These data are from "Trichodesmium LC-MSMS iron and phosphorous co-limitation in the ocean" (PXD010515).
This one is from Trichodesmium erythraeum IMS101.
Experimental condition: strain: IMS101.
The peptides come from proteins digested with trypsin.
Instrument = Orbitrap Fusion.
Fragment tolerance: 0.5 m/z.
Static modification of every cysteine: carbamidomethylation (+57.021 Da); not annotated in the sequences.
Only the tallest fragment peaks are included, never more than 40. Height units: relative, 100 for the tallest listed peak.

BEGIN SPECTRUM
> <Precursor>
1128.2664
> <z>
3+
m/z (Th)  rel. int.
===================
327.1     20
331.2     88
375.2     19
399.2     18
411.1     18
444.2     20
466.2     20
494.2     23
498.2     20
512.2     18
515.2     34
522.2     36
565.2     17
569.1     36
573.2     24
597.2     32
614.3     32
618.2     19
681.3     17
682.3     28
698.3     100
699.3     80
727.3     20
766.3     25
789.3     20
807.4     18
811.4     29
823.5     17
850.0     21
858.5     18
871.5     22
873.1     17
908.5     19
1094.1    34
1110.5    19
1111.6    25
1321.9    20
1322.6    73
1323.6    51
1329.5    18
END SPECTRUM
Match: QWFQGLGLLQGVPFNYLVPDEGLLPPESIR
Confidence in the match: 0.60
Close rivals: n/a
Observed mass: 3381.777 Da
Labelled peaks:
375.2,y3
444.2,b3-H2O
522.2,b9 2+
573.2,b4-NH3
681.3,y6-NH3
698.3,y6
789.3,a7
811.4,y7
1110.5,y10
1322.6,y12
1323.6,y12 isotope